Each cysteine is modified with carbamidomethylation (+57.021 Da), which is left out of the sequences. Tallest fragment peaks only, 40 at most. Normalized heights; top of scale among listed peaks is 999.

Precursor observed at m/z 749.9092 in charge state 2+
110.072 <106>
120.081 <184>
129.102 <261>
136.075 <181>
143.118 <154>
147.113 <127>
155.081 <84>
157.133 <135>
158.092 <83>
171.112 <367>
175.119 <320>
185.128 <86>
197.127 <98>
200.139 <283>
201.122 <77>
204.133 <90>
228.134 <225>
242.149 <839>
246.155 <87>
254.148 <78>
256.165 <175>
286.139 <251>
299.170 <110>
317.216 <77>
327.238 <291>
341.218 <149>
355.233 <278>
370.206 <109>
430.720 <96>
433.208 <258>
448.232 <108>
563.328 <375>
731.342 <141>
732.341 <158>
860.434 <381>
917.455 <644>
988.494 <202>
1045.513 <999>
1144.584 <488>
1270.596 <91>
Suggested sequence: VAAIVGAGPGNGAAFAR (confidence 99%)
Chemical formula: C66H107N21O19
Calculated monoisotopic mass: 1497.8052 Da
Error: -0.9 ppm
Bond coverage: 9 of 16
Organism: Phaeodactylum tricornutum
Neutral mass: 1497.804 Da
Residues the ladder does not order: V1-A2, P9-F15
Peak annotations: 175.119 [y(1)], 246.155 [y(2)], 860.434 [y(9)], 430.720 [y(9)²⁺], 917.455 [y(10)], 988.494 [y(11)], 1045.513 [y(12)], 1144.584 [y(13)], 171.112 [b(2)], 242.149 [b(3)], 355.233 [b(4)], 158.092 [y(1)-NH3], 143.118 [a(2)], 327.238 [a(4)], 155.081 [int. GP], 157.133 [int. AI-CO], 185.128 [int. AI], 228.134 [int. VGA], 256.165 [int. AAI], 341.218 [int. AIVG], 120.081 [imm F]

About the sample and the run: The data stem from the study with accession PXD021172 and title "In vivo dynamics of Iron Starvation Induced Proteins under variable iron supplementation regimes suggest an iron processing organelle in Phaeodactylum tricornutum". Species of origin: Phaeodactylum tricornutum. Sample details: material: cells. The proteins were cleaved with trypsin. The experiment used Q Exactive Plus as its mass spectrometer.